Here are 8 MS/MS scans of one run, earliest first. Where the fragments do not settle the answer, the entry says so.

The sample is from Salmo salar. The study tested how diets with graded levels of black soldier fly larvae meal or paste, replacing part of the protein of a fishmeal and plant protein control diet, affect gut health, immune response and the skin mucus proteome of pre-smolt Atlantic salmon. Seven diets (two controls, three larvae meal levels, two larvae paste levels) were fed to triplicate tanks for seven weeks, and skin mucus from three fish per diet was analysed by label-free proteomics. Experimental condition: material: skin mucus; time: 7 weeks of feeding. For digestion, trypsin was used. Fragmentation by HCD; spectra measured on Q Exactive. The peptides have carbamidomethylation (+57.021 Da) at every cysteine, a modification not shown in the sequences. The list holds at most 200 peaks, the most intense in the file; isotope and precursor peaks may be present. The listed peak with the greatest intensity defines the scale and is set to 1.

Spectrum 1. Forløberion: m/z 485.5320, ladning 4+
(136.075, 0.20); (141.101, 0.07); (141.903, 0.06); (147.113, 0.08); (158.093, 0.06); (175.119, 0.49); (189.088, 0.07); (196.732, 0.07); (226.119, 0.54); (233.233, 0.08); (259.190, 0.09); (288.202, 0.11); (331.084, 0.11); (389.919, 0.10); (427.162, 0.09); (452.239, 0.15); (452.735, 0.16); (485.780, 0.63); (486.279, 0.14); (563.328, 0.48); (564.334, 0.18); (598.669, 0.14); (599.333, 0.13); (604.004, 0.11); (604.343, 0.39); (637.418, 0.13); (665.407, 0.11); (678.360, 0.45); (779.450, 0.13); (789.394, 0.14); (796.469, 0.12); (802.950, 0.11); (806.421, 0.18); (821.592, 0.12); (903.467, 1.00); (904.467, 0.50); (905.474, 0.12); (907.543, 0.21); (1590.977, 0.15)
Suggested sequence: KLNRPLANKPQDFQIR at M+1
ID confidence: 99%
Calculated mass: 1937.0959 Da | Protein: Myoferlin isoform X1 (LOC106578972, A0A1S3NED0) | Species: Salmo salar | Measured neutral mass: 1938.099 Da (M+1 peak)
Marked peaks: 175.119 = y1, 288.202 = y2, 563.328 = y4, 678.360 = y5, 806.421 = y6, 903.467 = y7, 452.239 = y7^2, 604.004 = y15^3, 907.543 = b8, 158.093 = y1-17, 789.394 = y6-17, 226.119 = int(PQ), 564.334 = y4 M+1, 604.343 = y15^3 M+1, 904.467 = y7 M+1, 905.474 = y7 M+2

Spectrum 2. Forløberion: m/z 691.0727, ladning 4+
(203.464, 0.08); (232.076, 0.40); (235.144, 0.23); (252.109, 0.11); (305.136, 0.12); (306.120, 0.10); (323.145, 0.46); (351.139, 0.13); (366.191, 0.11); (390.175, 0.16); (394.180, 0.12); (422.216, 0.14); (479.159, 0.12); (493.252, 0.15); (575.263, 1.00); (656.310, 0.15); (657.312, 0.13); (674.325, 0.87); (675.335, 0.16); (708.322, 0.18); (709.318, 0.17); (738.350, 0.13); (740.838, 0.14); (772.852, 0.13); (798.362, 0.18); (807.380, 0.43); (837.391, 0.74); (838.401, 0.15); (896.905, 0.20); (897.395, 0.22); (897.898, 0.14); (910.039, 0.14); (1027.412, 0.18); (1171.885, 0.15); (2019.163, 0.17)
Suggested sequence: ACQGKYVSSGDKGAAGGESLYVANHAY at M+1
ID confidence: 90%
Calculated mass: 2759.2609 Da | Protein: Fructose-bisphosphate aldolase (ALDOA, C0H9I1) | Species: Salmo salar | Measured neutral mass: 2760.262 Da (M+1 peak)
Marked peaks: 390.175 = y3, 575.263 = y5, 674.325 = y6, 837.391 = y7, 232.076 = b2, 708.322 = b6, 807.380 = b7, 740.838 = b15^2, 896.905 = b19-18^2, 897.395 = b19-17^2, 252.109 = int(NH), 323.145 = int(ANH), 422.216 = int(VANH), 838.401 = y7 M+1, 897.898 = b19-17^2 M+1

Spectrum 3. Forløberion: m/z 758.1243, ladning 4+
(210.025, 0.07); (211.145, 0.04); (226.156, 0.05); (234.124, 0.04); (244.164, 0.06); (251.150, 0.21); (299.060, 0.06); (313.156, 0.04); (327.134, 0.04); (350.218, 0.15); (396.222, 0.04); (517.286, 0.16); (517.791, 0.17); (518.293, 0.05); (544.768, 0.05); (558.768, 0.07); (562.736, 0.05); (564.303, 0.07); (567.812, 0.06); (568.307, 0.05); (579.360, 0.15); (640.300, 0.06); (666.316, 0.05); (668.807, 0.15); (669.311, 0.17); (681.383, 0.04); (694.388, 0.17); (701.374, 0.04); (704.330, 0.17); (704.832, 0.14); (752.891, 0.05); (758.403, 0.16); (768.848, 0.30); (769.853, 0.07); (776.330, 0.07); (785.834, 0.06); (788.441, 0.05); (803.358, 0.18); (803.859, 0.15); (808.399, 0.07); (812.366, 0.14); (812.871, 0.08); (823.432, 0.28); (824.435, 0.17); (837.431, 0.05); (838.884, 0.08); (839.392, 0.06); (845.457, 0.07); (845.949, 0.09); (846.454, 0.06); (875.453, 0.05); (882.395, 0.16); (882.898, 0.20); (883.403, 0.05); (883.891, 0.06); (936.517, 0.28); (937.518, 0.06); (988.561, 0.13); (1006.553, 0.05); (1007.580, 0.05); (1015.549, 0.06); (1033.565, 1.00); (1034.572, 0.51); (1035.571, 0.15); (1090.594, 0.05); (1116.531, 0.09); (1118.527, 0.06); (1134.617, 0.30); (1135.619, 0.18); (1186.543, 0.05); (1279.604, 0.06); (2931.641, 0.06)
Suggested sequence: VLHMDRNSYYGAESASITPLEDLYKR at M+1
ID confidence: 99%
Calculated mass: 3027.4760 Da | Measured neutral mass: 3028.468 Da (M+1 peak)
Marked peaks: 579.360 = y4, 694.388 = y5, 823.432 = y6, 936.517 = y7, 1033.565 = y8, 517.286 = y8^2, 1134.617 = y9, 567.812 = y9^2, 875.453 = y16^2, 350.218 = b3, 1116.531 = b9, 558.768 = b9^2, 1279.604 = b10, 640.300 = b10^2, 668.807 = b11^2, 704.330 = b12^2, 768.848 = b13^2, 812.366 = b14^2, 1015.549 = y8-18, 803.358 = b14-18^2, 838.884 = b15-18^2, 882.395 = b16-18^2, 882.898 = b16-17^2, 211.145 = int(PL), 251.150 = int(LH), 327.134 = int(YY), 517.791 = y8^2 M+1, 518.293 = y8^2 M+2, 669.311 = b11^2 M+1, 704.832 = b12^2 M+1, 803.859 = b14-18^2 M+1, 812.871 = b14^2 M+1, 824.435 = y6 M+1, 839.392 = b15-18^2 M+1, 883.403 = b16-17^2 M+1, 937.518 = y7 M+1, 1034.572 = y8 M+1, 1035.571 = y8 M+2, 1135.619 = y9 M+1

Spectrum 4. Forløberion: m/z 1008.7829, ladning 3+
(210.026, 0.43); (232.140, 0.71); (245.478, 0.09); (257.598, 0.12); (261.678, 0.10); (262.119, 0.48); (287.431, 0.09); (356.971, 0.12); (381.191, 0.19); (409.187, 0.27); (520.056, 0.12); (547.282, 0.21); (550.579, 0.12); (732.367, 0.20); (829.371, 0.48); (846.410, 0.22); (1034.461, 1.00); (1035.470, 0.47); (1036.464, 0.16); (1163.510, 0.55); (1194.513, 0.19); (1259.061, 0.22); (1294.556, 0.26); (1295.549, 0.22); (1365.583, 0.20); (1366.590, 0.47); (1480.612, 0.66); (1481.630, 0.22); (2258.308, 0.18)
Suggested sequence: GFGFVKYDNAEDAKDAMEGMNGQSLDGR at M+2
ID confidence: 90%
Calculated mass: 3021.3233 Da | Protein: Cold-inducible RNA-binding protein (CIRBP, B5DGC5) | Species: Salmo salar | Measured neutral mass: 3023.327 Da (M+2 peak)
Marked peaks: 232.140 = y2, 547.282 = y5, 732.367 = y7, 846.410 = y8, 1034.461 = y10, 1163.510 = y11, 1294.556 = y12, 1365.583 = y13, 1480.612 = y14, 262.119 = b3, 409.187 = b4, 829.371 = b15^2, 381.191 = a4, 1035.470 = y10 M+1, 1295.549 = y12 M+1, 1366.590 = y13 M+1

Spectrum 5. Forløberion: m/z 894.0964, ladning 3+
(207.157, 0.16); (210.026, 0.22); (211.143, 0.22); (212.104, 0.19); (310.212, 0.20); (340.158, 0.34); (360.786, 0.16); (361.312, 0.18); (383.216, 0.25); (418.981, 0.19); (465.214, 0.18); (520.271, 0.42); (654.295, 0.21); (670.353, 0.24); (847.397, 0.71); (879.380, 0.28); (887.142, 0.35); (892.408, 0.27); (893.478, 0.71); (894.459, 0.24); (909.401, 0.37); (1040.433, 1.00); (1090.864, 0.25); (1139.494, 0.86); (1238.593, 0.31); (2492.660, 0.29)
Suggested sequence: TKEMIDSSPNQPLVVMEMESGASAK at M+1
ID confidence: 90%
Calculated mass: 2678.2601 Da | Protein: Alanine--tRNA ligase (SYAC, B5X2C6) | Species: Salmo salar | Measured neutral mass: 2679.267 Da (M+1 peak)
Marked peaks: 520.271 = y6, 909.401 = y9, 1040.433 = y10, 1139.494 = y11, 1238.593 = y12, 892.408 = b8, 211.143 = int(PL), 212.104 = int(PN), 310.212 = int(PLV), 340.158 = int(PNQ)

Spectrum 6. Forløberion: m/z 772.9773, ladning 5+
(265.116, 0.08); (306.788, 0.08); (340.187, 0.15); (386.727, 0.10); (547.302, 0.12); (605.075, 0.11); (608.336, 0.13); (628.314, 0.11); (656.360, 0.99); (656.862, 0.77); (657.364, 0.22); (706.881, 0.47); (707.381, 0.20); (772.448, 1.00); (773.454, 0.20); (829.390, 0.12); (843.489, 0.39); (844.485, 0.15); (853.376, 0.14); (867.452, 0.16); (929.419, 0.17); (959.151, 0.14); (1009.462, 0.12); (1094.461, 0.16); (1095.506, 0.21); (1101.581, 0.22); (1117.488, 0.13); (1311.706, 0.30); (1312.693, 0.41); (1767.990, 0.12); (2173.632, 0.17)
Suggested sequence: IDKSDYMVGSYGPRPNEYDFLTPLEEAPKGMLAR at M+1
ID confidence: 40%
Close rivals: IDKSDYMVGSYGPRPN[Deamidated]EYDFLTPLEEAPKGMLAR, 20%
Either deamidation, or the instrument picked a heavier isotope.
Measured neutral mass: 3859.850 Da (M+1 peak)
Marked peaks, taking the likeliest candidate: 547.302 = y5, 386.727 = y7^2, 843.489 = y8, 1101.581 = y10, 1311.706 = y12, 656.360 = y12^2, 706.881 = y13^2, 853.376 = b7, 1009.462 = b9, 340.187 = b3-17, 656.862 = y12^2 M+1, 657.364 = y12^2 M+2, 707.381 = y13^2 M+1, 844.485 = y8 M+1

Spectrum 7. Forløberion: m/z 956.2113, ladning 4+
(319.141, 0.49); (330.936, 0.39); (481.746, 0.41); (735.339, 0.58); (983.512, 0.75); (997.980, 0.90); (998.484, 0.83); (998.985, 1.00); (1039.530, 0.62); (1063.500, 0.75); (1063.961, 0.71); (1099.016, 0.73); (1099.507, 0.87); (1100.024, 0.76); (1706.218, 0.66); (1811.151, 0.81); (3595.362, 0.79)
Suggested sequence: AGVLAGHDNRVSCLGVTDDGMAVATGSWDSFLKIWN at M+2
ID confidence: 60%
Measured neutral mass: 3820.816 Da (M+2 peak)
Marked peaks: 319.141 = y2, 997.980 = b20^2, 1063.500 = b21^2, 1099.016 = b22^2, 998.484 = b20^2 M+1, 998.985 = b20^2 M+2

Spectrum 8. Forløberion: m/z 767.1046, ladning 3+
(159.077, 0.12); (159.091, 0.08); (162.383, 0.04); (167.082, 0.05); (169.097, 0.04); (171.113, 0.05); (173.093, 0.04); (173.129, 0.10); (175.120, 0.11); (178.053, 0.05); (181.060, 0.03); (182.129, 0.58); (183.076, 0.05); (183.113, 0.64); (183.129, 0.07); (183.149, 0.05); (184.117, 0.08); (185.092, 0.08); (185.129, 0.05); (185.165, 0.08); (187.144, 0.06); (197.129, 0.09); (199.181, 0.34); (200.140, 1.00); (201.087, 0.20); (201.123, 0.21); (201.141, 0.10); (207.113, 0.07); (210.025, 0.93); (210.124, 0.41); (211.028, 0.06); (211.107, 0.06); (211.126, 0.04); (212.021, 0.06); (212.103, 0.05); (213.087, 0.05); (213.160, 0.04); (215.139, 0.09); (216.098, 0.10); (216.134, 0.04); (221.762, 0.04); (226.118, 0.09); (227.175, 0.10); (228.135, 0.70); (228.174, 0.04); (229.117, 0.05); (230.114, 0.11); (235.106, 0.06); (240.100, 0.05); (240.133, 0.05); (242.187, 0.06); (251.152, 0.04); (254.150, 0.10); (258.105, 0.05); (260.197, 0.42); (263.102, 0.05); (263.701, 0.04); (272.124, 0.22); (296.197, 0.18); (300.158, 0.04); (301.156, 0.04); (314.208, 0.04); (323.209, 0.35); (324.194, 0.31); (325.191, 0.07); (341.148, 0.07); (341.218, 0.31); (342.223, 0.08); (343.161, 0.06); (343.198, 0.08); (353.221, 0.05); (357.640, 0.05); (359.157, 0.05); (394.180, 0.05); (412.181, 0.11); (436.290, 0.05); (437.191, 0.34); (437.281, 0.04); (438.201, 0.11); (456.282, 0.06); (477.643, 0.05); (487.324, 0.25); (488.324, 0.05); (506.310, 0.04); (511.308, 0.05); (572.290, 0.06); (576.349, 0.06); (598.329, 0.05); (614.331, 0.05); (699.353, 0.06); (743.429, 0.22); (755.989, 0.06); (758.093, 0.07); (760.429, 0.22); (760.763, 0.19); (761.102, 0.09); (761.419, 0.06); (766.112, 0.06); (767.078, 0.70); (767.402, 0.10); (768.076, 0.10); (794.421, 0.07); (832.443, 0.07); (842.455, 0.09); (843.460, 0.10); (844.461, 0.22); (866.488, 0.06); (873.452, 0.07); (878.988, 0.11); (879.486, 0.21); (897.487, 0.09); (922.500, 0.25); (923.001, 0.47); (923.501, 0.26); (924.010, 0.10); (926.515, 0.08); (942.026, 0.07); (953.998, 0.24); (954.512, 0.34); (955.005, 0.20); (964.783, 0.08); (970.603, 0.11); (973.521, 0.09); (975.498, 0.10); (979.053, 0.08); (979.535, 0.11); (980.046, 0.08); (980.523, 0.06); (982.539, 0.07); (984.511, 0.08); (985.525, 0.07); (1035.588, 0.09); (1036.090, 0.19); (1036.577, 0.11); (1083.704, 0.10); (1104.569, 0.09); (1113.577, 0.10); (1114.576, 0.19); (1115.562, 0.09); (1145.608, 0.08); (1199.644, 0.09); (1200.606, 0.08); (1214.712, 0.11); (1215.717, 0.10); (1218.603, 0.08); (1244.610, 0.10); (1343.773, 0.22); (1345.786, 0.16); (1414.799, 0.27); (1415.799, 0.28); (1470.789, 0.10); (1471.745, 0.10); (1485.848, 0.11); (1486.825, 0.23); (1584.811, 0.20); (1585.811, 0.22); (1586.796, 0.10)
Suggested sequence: QVLLSAAEAAEMILRVDNIIK at M+2
ID confidence: 99%
Calculated mass: 2296.2825 Da | Protein: T-complex protein 1 subunit beta (TCPB, B5X2M8) | Species: Salmo salar | Measured neutral mass: 2298.292 Da (M+2 peak)
Marked peaks: 260.197 = y2, 187.144 = y3^2, 487.324 = y4, 970.603 = y8, 1083.704 = y9, 1214.712 = y10, 1343.773 = y11, 1414.799 = y12, 1485.848 = y13, 743.429 = y13^2, 843.460 = y15^2, 878.988 = y16^2, 922.500 = y17^2, 979.053 = y18^2, 1035.588 = y19^2, 228.135 = b2, 341.218 = b3, 954.512 = b10, 242.187 = y2-18, 210.124 = b2-18, 211.107 = b2-17, 323.209 = b3-18, 324.194 = b3-17, 436.290 = b4-18, 437.281 = b4-17, 897.487 = b17-17^2, 953.998 = b18-18^2, 200.140 = a2, 760.429 = precursor-18^3, 212.103 = int(SAA-18), 230.114 = int(SAA), 272.124 = int(AAE), 296.197 = int(LLS-18), 314.208 = int(LLS), 343.161 = int(DNI), 343.198 = int(LSAA), 359.157 = int(SAAE), 201.141 = a2 M+1, 211.126 = b2-18 M+1, 342.223 = b3 M+1, 488.324 = y4 M+1, 760.763 = precursor-18^3 M+1, 761.102 = precursor-18^3 M+2, 879.486 = y16^2 M+1, 923.001 = y17^2 M+1, 923.501 = y17^2 M+2, 924.010 = y17^2 M+3, 1036.090 = y19^2 M+1, 1215.717 = y10 M+1, 1415.799 = y12 M+1